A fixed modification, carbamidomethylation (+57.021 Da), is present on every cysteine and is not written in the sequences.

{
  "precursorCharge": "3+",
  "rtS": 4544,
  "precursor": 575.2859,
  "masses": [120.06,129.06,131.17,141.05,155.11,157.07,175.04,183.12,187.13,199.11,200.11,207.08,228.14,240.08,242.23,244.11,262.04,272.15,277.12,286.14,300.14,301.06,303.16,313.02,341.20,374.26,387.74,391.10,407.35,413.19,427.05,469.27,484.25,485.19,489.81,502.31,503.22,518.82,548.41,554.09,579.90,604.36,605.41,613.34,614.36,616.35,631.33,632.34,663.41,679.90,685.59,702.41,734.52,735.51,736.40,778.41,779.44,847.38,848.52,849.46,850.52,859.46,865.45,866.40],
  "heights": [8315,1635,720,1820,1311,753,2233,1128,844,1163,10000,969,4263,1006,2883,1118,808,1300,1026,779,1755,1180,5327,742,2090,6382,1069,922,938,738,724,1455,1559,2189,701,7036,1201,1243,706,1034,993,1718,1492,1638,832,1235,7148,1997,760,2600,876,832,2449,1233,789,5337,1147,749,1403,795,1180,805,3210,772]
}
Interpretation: NILQFNESFEQAGAR (secure)
Formula: C75H114N22O25; Calculated mass: 1722.8325 Da; Precursor mass error: +1.9 ppm; Intensity explained: 62%; Bonds covered: 11 of 14; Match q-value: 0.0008; Order taken from the database: N1-I2, N6-E7, G13-A14
Fragment annotation:
120.06 immonium F
157.07 y1-H2O
175.04 y1
200.11 a2
228.14 b2
286.14 y3-NH3
303.16 y3
341.20 b3
374.26 y4
469.27 b4
484.25 y5-H2O
502.31 y5
503.22 y5 isotope
613.34 y6-H2O
614.36 y6-H2O isotope
616.35 b5
631.33 y6
632.34 y6 isotope
702.41 a6 or b12-H2O++
778.41 y7
779.44 y7 isotope
847.38 y8-H2O
859.46 b7
865.45 y8
866.40 y8 isotope

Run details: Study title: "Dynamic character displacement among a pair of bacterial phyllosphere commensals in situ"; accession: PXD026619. Species listed for the study: Rhizobium sp. Leaf68 and Sphingomonas sp. Leaf257. Proteolysis was carried out with trypsin. Recorded with HCD fragmentation (instrument: Orbitrap Fusion). Fragment masses are of low resolution, good to about 0.5 m/z.